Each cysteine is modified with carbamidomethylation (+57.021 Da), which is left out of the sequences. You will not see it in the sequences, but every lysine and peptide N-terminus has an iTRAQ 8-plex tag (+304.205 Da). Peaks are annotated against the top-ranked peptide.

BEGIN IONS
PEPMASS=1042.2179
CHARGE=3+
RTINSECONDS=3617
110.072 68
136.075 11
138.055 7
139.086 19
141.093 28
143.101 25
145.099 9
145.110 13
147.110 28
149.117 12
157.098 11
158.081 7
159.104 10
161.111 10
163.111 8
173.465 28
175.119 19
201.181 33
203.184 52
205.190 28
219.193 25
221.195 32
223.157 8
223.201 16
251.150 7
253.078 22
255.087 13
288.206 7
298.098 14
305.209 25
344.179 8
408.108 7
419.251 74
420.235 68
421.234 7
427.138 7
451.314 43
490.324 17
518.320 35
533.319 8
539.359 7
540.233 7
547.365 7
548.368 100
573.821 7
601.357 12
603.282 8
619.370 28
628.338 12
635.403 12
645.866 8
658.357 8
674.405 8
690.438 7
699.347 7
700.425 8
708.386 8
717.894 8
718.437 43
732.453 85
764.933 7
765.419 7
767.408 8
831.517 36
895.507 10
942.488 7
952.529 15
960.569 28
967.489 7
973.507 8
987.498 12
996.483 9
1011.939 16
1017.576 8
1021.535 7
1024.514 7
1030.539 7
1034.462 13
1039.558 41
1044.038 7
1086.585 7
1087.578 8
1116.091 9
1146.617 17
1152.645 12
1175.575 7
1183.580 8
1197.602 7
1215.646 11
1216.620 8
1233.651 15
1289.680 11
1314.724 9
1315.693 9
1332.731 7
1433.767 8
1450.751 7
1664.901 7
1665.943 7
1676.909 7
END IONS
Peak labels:
  548.368 y2
  732.453 y4
  419.251 b1
  110.072 H immonium
  451.314 y1
  718.437 b4
  1039.558 y7
  831.517 b5
  518.320 b2
  619.370 b3
  960.569 b6
  305.209 intact tag
  490.324 a2
  1146.617 b8
  1233.651 b9
  952.529 y6
  635.403 y3
  601.357 b3-H2O
  1152.645 y8
  1215.646 b9-H2O
  136.075 Y immonium
  1289.680 y9
  895.507 y5
  1314.724 b10-H2O
  1315.693 b10-NH3
  1433.767 b11
  700.425 b4-H2O
  1017.576 b7
  344.179 internal TLE
  1216.620 b9-NH3
  1332.731 b10
  251.150 internal HI
  427.138 internal ECH
  690.438 a4
  1021.535 y7-H2O
Possible identities:
  NVTVIEGESVTLECHISGYPSPK	high, 99%
PTMs: only the fixed ones
Calculated monoisotopic mass: 3123.6372 Da
Intensity explained: 50%
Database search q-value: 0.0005
Order not fixed by the main ion series: L12-C14

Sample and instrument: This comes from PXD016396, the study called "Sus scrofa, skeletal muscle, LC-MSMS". The sample was taken from Sus scrofa domesticus. Sample conditions: run type: fraction series; strain: Duroc x Landrace x Large White crossbred; material: longissimus dorsi skeletal muscle; multiplexed diets: control (1.31% lysine), lysine deficiency (0.83% lysine), lysine rescue, pooled reference; fraction: 14. Digestion of the proteins employed trypsin. Fragment spectra were generated by HCD and measured on Orbitrap Fusion.